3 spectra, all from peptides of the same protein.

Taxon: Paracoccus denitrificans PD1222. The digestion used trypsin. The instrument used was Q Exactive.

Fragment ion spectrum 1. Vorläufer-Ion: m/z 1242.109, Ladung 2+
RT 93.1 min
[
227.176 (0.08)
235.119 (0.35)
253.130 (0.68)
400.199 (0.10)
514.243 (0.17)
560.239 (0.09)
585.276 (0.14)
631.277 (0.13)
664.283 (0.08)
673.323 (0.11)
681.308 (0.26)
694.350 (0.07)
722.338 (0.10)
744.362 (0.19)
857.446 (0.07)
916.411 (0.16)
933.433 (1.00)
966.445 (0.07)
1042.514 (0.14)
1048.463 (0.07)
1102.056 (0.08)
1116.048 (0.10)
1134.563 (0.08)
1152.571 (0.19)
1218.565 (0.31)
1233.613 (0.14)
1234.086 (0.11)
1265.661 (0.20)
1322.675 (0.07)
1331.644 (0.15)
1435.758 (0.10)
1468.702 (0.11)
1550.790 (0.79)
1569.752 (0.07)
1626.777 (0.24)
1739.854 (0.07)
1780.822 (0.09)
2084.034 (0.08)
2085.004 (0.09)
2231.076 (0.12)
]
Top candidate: LLADMEALGTHIGLDPNHANFPH
Estimated confidence: firm
Also possible: none in contention
Marked peaks:
[
227.176 (0.08) b2
235.119 (0.35) y2-H2O
253.130 (0.68) y2
400.199 (0.10) y3
514.243 (0.17) y4
560.239 (0.09) none
585.276 (0.14) y5
631.277 (0.13) none
664.283 (0.08) none
673.323 (0.11) b6
681.308 (0.26) int PNHANF
694.350 (0.07) none
722.338 (0.10) y6
744.362 (0.19) b7
857.446 (0.07) b8
916.411 (0.16) y8-NH3
933.433 (1.00) y8
966.445 (0.07) none
1042.514 (0.14) b20++
1048.463 (0.07) y9
1102.056 (0.08) none
1116.048 (0.10) b21++
1134.563 (0.08) b11-H2O
1152.571 (0.19) b11
1218.565 (0.31) y11
1233.613 (0.14) precursor-NH3++
1234.086 (0.11) none
1265.661 (0.20) b12
1322.675 (0.07) b13
1331.644 (0.15) y12
1435.758 (0.10) b14
1468.702 (0.11) y13
1550.790 (0.79) b15
1569.752 (0.07) y14
1626.777 (0.24) y15
1739.854 (0.07) y16
1780.822 (0.09) none
2084.034 (0.08) b20
2085.004 (0.09) none
2231.076 (0.12) b21
]

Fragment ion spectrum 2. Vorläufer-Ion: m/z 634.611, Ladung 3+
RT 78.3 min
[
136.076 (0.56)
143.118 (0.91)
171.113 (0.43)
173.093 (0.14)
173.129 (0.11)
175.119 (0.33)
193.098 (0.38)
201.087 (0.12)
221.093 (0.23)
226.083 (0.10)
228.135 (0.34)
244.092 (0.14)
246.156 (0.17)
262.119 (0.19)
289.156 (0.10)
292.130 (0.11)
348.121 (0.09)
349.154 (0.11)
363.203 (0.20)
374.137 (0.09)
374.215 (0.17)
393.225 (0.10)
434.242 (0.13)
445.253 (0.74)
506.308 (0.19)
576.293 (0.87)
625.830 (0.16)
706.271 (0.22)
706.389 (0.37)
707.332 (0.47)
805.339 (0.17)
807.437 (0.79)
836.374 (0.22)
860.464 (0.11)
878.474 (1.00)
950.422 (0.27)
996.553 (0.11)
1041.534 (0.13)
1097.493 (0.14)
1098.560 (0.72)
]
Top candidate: AEM(+15.99)TQEVFNEMMAQAR
Estimated confidence: firm
Also possible: none in contention
Marked peaks:
[
136.076 (0.56) none
143.118 (0.91) none
171.113 (0.43) none
173.093 (0.14) a2
173.129 (0.11) none
175.119 (0.33) y1
193.098 (0.38) none
201.087 (0.12) b2
221.093 (0.23) none
226.083 (0.10) none
228.135 (0.34) none
244.092 (0.14) none
246.156 (0.17) y2
262.119 (0.19) none
289.156 (0.10) none
292.130 (0.11) none
348.121 (0.09) b3
349.154 (0.11) none
363.203 (0.20) none
374.137 (0.09) none
374.215 (0.17) y3
393.225 (0.10) none
434.242 (0.13) none
445.253 (0.74) y4
506.308 (0.19) none
576.293 (0.87) y5
625.830 (0.16) none
706.271 (0.22) b6
706.389 (0.37) none
707.332 (0.47) y6
805.339 (0.17) b7
807.437 (0.79) none
836.374 (0.22) y7
860.464 (0.11) none
878.474 (1.00) none
950.422 (0.27) y8
996.553 (0.11) none
1041.534 (0.13) none
1097.493 (0.14) y9
1098.560 (0.72) none
]

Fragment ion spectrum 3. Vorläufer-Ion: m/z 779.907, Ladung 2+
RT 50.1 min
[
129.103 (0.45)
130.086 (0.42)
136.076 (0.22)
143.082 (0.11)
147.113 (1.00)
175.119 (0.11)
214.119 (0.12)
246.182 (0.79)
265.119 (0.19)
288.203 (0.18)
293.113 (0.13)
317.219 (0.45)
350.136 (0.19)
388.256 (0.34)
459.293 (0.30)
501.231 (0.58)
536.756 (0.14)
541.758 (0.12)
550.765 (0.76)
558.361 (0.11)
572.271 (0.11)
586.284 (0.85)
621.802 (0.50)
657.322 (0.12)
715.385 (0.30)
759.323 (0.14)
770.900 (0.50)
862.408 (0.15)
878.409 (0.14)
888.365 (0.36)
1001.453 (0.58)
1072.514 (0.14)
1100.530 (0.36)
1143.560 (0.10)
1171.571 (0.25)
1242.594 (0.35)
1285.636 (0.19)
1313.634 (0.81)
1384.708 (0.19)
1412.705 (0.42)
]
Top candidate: ERESAGEELVAAAVK
Estimated confidence: firm
Also possible: none in contention
Marked peaks:
[
129.103 (0.45) y1-H2O
130.086 (0.42) y1-NH3
136.076 (0.22) none
143.082 (0.11) int AA
147.113 (1.00) y1
175.119 (0.11) none
214.119 (0.12) int AAA
246.182 (0.79) y2
265.119 (0.19) none
288.203 (0.18) none
293.113 (0.13) none
317.219 (0.45) y3
350.136 (0.19) none
388.256 (0.34) y4
459.293 (0.30) y5
501.231 (0.58) b9++
536.756 (0.14) none
541.758 (0.12) b10-H2O++
550.765 (0.76) b10++
558.361 (0.11) y6
572.271 (0.11) none
586.284 (0.85) b11++
621.802 (0.50) b12++
657.322 (0.12) b13++
715.385 (0.30) y14++
759.323 (0.14) b7
770.900 (0.50) precursor-H2O++
862.408 (0.15) none
878.409 (0.14) none
888.365 (0.36) b8
1001.453 (0.58) b9
1072.514 (0.14) none
1100.530 (0.36) b10
1143.560 (0.10) a11
1171.571 (0.25) b11
1242.594 (0.35) b12
1285.636 (0.19) a13
1313.634 (0.81) b13
1384.708 (0.19) a14
1412.705 (0.42) b14
]

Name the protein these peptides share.
ATP synthase epsilon chain (atpC, A1B8P1).

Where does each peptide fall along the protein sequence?
AEMTQEVFNEMMAQAR (88-103), ERESAGEELVAAAVK (111-125), LLADMEALGTHIGLDPNHANFPH (126-148).

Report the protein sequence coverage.
The coverage comes to 54 of 148 residues, or 36%.